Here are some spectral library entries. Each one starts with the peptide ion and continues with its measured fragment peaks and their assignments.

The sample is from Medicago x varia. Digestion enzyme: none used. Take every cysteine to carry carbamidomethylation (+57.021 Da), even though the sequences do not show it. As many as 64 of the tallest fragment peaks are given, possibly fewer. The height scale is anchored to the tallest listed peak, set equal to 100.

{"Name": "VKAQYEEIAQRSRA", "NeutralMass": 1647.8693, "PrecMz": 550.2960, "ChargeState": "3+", "peak_list": [[110.0711, 5], [120.0806, 11], [129.1022, 100], [136.0756, 20, "immonium Y"], [183.0764, 5], [183.1494, 3], [200.1031, 15, "int(AQ)"], [200.1385, 3, "int(KA)"], [228.1344, 11], [228.1705, 5, "b2+"], [247.1082, 3], [265.1187, 3, "int(YE-CO)"], [293.1128, 4, "int(YE)"], [333.1881, 3, "y3+"], [363.1636, 3, "int(AQY)"], [401.2386, 5, "y7++"], [422.1552, 3, "int(YEE)"], [465.7592, 6, "y8++"], [530.2817, 5, "y9++"], [576.2930, 5], [600.3215, 6, "y5-NH3+"], [611.8123, 13, "y10++"], [631.8133, 3], [640.3216, 5], [655.3352, 3], [658.3207, 4], [666.8356, 6, "y11-H2O++"], [667.3322, 9, "y11-NH3++"], [671.3597, 12, "y6-NH3+"], [675.8411, 32, "y11++"], [683.3516, 3], [693.8398, 3], [711.3602, 43, "y12++"], [775.4081, 4, "y13++"], [784.4376, 5, "y7-NH3+"], [913.4875, 5, "y8-NH3+"], [1042.5343, 6, "y9-NH3+"], [1205.5927, 6, "y10-NH3+"]]}
Confidence in the match: firm

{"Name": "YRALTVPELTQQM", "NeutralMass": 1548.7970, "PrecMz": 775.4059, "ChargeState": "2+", "peak_list": [[150.0580, 10, "y1+"], [159.0917, 26], [167.0829, 13], [187.1434, 13], [197.1267, 13], [199.1069, 20], [201.1219, 9], [212.1030, 15], [213.0869, 19], [215.1389, 18], [227.1026, 53], [230.1136, 26], [239.1142, 10], [240.0976, 23], [257.1211, 10], [260.1062, 62, "y2-H2O+"], [261.0908, 46, "y2-NH3+"], [278.1163, 20, "y2+"], [303.1461, 15, "b2-NH3+"], [315.1438, 10], [320.1726, 11, "b2+"], [340.1859, 23, "int(PEL)"], [347.1063, 10], [372.1184, 9], [374.1842, 17, "b3-NH3+"], [388.1640, 14, "y3-H2O+"], [423.2244, 21], [441.2410, 9], [561.3083, 12], [577.3417, 17, "a5+"], [587.3334, 13, "b5-H2O+"], [605.3398, 40, "b5+"], [632.3887, 19], [660.3775, 13], [676.4134, 86, "a6+"], [704.4073, 71, "b6+"], [902.5071, 41, "a8+"], [930.5026, 100, "b8+"], [1015.5909, 26], [1043.6051, 11], [1116.6385, 27, "a10+"], [1126.6160, 16, "b10-H2O+"], [1144.6335, 12, "b10+"], [1244.6995, 29]]}
Confidence in the match: firm